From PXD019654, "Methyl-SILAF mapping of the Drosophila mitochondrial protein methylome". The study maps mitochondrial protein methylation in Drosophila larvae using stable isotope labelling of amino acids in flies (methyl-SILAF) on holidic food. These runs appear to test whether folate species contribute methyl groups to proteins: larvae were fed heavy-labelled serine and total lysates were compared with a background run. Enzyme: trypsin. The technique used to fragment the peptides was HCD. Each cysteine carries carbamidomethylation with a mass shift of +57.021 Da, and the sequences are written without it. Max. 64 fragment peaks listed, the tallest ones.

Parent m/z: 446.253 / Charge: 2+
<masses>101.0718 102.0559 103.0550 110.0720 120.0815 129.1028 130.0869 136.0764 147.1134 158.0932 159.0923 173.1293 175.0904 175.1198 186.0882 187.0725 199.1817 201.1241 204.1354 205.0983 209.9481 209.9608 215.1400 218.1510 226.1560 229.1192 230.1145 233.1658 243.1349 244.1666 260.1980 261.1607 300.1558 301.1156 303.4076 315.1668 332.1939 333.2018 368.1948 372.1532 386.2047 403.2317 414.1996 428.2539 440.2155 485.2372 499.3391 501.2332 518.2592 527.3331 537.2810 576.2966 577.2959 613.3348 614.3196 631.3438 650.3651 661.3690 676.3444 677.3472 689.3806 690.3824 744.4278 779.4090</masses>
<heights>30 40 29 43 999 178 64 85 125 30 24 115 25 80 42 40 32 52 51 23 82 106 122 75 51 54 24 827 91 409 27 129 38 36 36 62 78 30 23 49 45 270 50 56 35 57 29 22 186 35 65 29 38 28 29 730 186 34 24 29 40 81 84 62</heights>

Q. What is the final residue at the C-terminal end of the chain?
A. K (lysine).

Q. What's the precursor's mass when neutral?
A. Take the m/z, subtract 1.00728, multiply what remains by 2, and you get 890.491 Da.

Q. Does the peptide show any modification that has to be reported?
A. No, nothing to report.

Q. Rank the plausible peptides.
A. FILDANAK
Estimated confidence: 0.99

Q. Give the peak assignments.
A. immonium F = 120.08, a2 = 233.17, y6 = 631.34, y4 = 403.23, y5 = 518.26, y1-H2O = 129.10, b2 = 261.16, y1 = 147.11, y7 = 744.43, y3 = 332.19, y2 = 218.15, y1-NH3 = 130.09, y3-NH3 = 315.17, internal-LD = 229.12, y2-NH3 = 201.12, internal-LDAN = 414.20, internal-DANA = 372.15, y4-NH3 = 386.20, internal-AN = 186.09, internal-DA = 187.07, internal-LDA = 300.16, internal-DAN = 301.12, internal-AN-CO = 158.09, y6-NH3 = 614.32, y6-H2O = 613.33, y5-NH3 = 501.23

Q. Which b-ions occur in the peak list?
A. b2.

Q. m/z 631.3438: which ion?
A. Peak m/z 631.3438 -> y6: the last 6 residues (LDANAK), charge 1+.

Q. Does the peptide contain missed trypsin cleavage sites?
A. No missed cleavages.

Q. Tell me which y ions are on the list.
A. y1, y2, y3, y4, y5, y6 and y7.